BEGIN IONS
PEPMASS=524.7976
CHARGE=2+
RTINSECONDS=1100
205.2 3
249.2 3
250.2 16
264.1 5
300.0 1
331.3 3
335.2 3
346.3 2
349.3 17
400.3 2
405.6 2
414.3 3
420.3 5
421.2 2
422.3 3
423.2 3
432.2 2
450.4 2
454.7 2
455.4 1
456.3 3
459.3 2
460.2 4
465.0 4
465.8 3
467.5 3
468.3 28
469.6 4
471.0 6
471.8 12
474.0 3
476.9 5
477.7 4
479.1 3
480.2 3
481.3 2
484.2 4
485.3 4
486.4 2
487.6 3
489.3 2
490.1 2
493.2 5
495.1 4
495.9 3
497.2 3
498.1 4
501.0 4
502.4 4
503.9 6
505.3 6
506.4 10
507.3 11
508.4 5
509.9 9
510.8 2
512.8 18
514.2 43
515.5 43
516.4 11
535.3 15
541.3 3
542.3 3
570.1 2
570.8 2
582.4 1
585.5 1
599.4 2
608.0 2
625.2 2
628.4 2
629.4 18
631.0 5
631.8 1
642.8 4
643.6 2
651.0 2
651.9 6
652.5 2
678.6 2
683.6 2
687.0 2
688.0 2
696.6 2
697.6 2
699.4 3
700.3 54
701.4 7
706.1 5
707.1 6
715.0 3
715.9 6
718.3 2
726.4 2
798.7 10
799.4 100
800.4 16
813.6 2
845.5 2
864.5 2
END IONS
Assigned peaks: y5 (514.2); y6 +D (629.4); y7 +A (700.3); y8 +V (799.4); y9^2 +K(+8) (468.3); b2 +LK(+8) (250.2); b3 +V (349.3); b4 +A (420.3); b5 +D (535.3); b3-H2O (331.3); a5 (507.3); precursor-H2O^2 (515.5); y7 isotope (701.4); y8 isotope (800.4)
Likeliest peptide: LK(+8)VADNSGAR(+10)
Match probability: 99%
Modified residues: a heavy SILAC label on K2 and a heavy SILAC label on R10; Precursor error: +1.4 ppm; Taxon: Staphylococcus aureus; Neutral mass: 1047.581 Da

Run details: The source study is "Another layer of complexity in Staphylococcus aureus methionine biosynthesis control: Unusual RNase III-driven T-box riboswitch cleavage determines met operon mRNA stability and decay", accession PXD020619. Source organism: Staphylococcus aureus subsp. aureus str. Newman. enzyme=trypsin. Fragmentation was carried out by CID. Fragment m/z values are accurate only to about 0.5.